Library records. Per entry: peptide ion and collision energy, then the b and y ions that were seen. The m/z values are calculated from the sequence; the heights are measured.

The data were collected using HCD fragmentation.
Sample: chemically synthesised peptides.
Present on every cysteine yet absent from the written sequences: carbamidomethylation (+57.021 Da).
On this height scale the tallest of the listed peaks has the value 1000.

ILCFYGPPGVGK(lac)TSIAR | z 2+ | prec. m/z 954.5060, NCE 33
175.119;137 "y1",227.175;143 "b2",246.156;72 "y2",
387.206;42 "b3",446.272;43 "y4",529.304;90 "y10^2",
547.320;85 "y5",577.830;417 "y11^2",747.436;26 "y6",
804.457;307 "y7",903.526;41 "y8",960.547;78 "y9",
1057.600;315 "y10",1154.653;794 "y11",1211.674;1000 "y12",
1374.738;449 "y13",1521.806;168 "y14"

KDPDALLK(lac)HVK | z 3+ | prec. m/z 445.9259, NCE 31
147.113;745 "y1",192.124;43 "y3^2",228.608;13 "b4^2",
244.129;332 "b2",246.181;336 "y2",264.127;26 "b5^2",
292.182;138 "y4^2",320.669;4 "b6^2",341.182;38 "b3",
348.724;206 "y5^2",383.240;397 "y3",405.266;95 "y6^2",
440.784;109 "y7^2",456.209;234 "b4",477.269;4 "b8^2",
498.298;17 "y8^2",527.246;749 "b5",545.798;30 "b9^2",
546.824;740 "y9^2",583.356;1000 "y4",604.338;159 "y10^2",
640.330;423 "b6",696.440;881 "y5",753.414;43 "b7",
809.524;233 "y6",880.561;141 "y7",953.530;42 "b8",
995.588;154 "y8",1090.589;5 "b9",1092.641;3 "y9"

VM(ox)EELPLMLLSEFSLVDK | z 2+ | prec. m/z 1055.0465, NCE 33
147.113;372 "y1",247.111;935 "b2",262.140;263 "y2",
376.154;574 "b3",505.196;599 "b4",561.324;314 "y5",
708.393;254 "y6",924.467;502 "y8",1150.635;278 "y10",
1281.676;227 "y11",1394.760;262 "y12",1491.813;1000 "y13"

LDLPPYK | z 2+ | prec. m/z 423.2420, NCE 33
147.113;204 "y1",229.118;282 "b2",252.644;53 "y4^2",
310.176;92 "y2",407.229;340 "y3",504.282;1000 "y4",
617.366;139 "y5",732.393;138 "y6"

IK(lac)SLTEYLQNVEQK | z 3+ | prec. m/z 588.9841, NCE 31
147.113;396 "y1",201.123;271 "b3^2",275.171;415 "y2",
314.207;331 "b2",401.239;229 "b3",404.214;528 "y3",
429.738;59 "y7^2",454.242;234 "b7^2",503.282;321 "y4",
510.784;27 "b8^2",511.269;157 "y8^2",514.324;103 "b4",
615.371;128 "b5",617.325;678 "y5",681.369;108 "b11^2",
744.414;466 "b6",745.384;1000 "y6",826.430;3 "y13^2",
858.468;318 "y7",907.477;307 "b7",1020.561;40 "b8",
1021.531;117 "y8",1148.620;3 "b9",1150.574;8 "y9"

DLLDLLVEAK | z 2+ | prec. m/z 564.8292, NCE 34
147.113;82 "y1",218.150;271 "y2",229.118;1000 "b2",
342.202;537 "b3",347.193;302 "y3",446.261;351 "y4",
450.774;7 "y8^2",457.229;156 "b4",559.345;315 "y5",
570.313;135 "b5",672.429;365 "y6",683.397;43 "b6",
787.456;812 "y7",900.540;691 "y8"

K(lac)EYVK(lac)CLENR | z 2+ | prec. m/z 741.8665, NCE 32
175.119;279 "y1",289.162;316 "y2",330.166;1000 "b2",
418.204;236 "y3",476.726;2 "b6^2",493.229;881 "b3",
531.289;233 "y4",592.298;156 "b4",597.789;15 "b8^2",
641.808;48 "y9^2",691.319;4 "y5",792.414;25 "b5",
1194.571;7 "b8",1282.610;59 "y9"

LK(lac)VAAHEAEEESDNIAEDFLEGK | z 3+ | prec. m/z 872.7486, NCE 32
147.113;463 "y1",204.134;352 "y2",314.207;519 "b2",
333.177;377 "y3",413.276;170 "b3",446.261;138 "y4",
446.748;34 "b8^2",484.313;38 "b4",511.264;157 "y9^2",
511.269;157 "b9^2",575.791;70 "b10^2",593.329;104 "y5",
640.312;217 "b11^2",683.828;27 "b12^2",692.409;81 "b6",
798.357;38 "y14^2",798.363;38 "b14^2",821.452;110 "b7",
837.399;629 "y7",854.905;149 "b15^2",890.423;68 "b16^2",
892.489;230 "b8",898.397;64 "y16^2",908.436;1000 "y8",
1012.458;106 "b18^2",1021.520;286 "y9",1021.531;286 "b9",
1142.534;33 "b20^2",1150.574;290 "b10",1235.566;13 "b22^2",
1250.590;57 "y11",1279.616;82 "b11",1337.622;29 "y12",
1366.649;49 "b12",1481.675;14 "b13",1595.707;108 "y14",
1595.718;108 "b14",1708.802;11 "b15",1724.750;10 "y15"

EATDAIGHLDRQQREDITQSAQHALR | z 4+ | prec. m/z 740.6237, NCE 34
175.119;500 "y1",201.087;214 "b2",248.653;140 "y4^2",
288.203;855 "y2",359.240;208 "y3",496.299;381 "y4",
624.358;262 "y5",646.340;140 "y16^3",658.304;165 "b7",
695.395;155 "y6",768.063;96 "y19^3",782.427;279 "y7",
787.071;620 "y20^3",824.765;511 "y21^3",848.444;502 "y22^3",
886.787;551 "y23^3",920.469;1000 "y24^3",944.148;120 "y25^3",
969.007;69 "y16^2",1089.530;98 "b19^2",1124.617;422 "y10",
1133.046;65 "b20^2",1168.565;75 "b21^2"